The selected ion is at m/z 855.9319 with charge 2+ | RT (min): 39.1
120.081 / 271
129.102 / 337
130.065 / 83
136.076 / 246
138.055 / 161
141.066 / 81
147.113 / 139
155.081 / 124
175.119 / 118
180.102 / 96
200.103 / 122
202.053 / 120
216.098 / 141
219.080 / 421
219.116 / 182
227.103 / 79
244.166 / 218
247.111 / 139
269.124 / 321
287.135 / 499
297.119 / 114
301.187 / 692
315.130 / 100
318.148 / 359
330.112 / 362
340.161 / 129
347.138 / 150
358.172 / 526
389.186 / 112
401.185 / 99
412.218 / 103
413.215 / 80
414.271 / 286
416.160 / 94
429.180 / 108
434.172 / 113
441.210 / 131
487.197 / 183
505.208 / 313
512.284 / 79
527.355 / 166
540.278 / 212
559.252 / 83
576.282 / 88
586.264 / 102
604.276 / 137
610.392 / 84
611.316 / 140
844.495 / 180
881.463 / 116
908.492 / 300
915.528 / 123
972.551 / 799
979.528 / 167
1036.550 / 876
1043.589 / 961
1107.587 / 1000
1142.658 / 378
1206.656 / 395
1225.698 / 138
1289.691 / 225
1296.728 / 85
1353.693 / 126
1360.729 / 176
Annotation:
y1 147.113
y2 244.166
y3 301.187
y4 414.271
y5 527.355
y8 908.492
y9 979.528
y10 1036.550
y11 1107.587
y12 1206.656
y13 1353.693
b3 287.135
b4 358.172
b5 505.208
b6 604.276
y1-H2O 129.102
y6-CH4SO 610.392
y8-CH4SO 844.495
y9-CH4SO 915.528
y10-CH4SO 972.551
y11-CH4SO 1043.589
y12-CH4SO 1142.658
y13-CH4SO 1289.691
y14-CH4SO 1360.729
b2-H2O 141.066
b3-H2O 269.124
b4-H2O 340.161
b5-CH4SO 441.210
b5-H2O 487.197
b6-CH4SO 540.278
b6-H2O 586.264
b7-CH4SO 611.316
a6 576.282
GP internal 155.081
QA internal 200.103
SQ internal 216.098
AM(ox) internal 219.080
M(ox)V-CO internal 219.116
M(ox)V internal 247.111
AM(ox)V internal 318.148
QAM(ox) internal 347.138
AM(ox)VA internal 389.186
SQAM(ox) internal 434.172
immonium F 120.081
Leading candidate: ASQAM(ox)VAGASFM(ox)LLGPK [0.99]
Monoisotopic mass: 1709.8481 Da
Share of listed intensity explained: 84%
Cleavages seen: 12 of 16
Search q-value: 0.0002
Source protein: CobW/HypB/UreG nucleotide-binding domain-containing protein (COPRO5265_1089, B5Y9F3)
Protein's organism: Coprothermobacter proteolyticus
Precursor neutral mass: 1709.849 Da
Order not fixed by the main ion series: A1-Q3, S10-M12

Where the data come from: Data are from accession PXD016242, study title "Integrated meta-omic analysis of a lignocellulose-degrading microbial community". A cellulose-degrading, methane-producing microbial consortium (SEM1b) enriched from a biogas reactor was grown on spruce cellulose and sampled over its life cycle at eight time points in triplicate flasks. Metaproteomics, with metatranscriptomics and metabolomics, was used to estimate absolute protein and RNA levels and protein-to-RNA ratios per population over time. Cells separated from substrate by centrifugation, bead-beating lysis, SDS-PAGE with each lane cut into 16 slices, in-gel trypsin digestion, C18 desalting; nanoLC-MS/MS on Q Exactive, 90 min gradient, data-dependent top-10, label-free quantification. Proteolytic enzyme: trypsin. Instrument used: Q Exactive. Fragmentation used: HCD.